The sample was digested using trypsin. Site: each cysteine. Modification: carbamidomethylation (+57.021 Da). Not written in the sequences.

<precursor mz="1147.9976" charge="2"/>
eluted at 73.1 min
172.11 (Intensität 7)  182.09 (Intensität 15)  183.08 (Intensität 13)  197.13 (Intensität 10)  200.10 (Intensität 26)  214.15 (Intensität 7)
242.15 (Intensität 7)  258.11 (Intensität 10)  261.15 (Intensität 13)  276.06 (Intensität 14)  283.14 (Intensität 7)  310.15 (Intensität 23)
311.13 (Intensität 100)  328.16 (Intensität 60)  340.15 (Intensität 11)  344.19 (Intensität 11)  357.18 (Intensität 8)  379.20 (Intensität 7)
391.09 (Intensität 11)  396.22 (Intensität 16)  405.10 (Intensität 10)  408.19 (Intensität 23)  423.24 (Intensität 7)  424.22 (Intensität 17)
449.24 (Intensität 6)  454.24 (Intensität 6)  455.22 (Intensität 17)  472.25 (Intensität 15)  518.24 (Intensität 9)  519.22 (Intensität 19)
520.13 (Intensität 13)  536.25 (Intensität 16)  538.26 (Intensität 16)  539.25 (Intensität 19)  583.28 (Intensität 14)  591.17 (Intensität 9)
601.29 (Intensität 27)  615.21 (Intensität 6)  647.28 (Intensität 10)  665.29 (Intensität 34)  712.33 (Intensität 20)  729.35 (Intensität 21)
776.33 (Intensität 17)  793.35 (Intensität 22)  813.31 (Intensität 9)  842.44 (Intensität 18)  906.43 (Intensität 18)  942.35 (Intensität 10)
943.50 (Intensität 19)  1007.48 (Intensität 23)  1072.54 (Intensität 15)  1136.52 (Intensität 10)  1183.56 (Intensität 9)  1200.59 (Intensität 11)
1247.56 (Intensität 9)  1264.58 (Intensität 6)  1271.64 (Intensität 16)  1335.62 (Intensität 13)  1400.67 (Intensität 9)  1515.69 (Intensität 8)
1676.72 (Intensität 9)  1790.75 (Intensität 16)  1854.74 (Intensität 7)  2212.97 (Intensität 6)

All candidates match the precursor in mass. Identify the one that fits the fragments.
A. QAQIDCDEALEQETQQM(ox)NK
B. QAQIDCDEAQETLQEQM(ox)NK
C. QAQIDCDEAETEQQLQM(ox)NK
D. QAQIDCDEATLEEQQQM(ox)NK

Final answer: B, QAQIDCDEAQETLQEQM(ox)NK.

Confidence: confident
Fragment assignments:
311.13 → b3-NH3
328.16 → b3
665.29 → y5
601.29 → y5-CH4SO
200.10 → b2
408.19 → y3
310.15 → b3-H2O
1007.48 → y8
793.35 → y6
729.35 → y6-CH4SO
519.22 → y4-NH3
539.25 → b5-NH3
906.43 → y7
842.44 → y7-CH4SO
424.22 → b4-NH3
776.33 → y6-NH3
1790.75 → y15-CH4SO
536.25 → y4
538.26 → b5-H2O
472.25 → y4-CH4SO
182.09 → b2-H2O
276.06 → int. DC
183.08 → b2-NH3
1335.62 → y11
520.13 → int. DCDE
261.15 → y2
344.19 → y3-CH4SO
391.09 → int. DCD
1200.59 → y10-CH4SO
647.28 → y5-H2O
258.11 → int. QE
405.10 → int. CDE
942.35 → b8-H2O
1136.52 → y9
1400.67 → y12-CH4SO
1247.56 → y10-NH3
518.24 → y4-H2O
1515.69 → y13-CH4SO
357.18 → int. QID
172.11 → a2
242.15 → int. QI
423.24 → b4-H2O
214.15 → int. QI-CO
1854.74 → y15
1264.58 → y10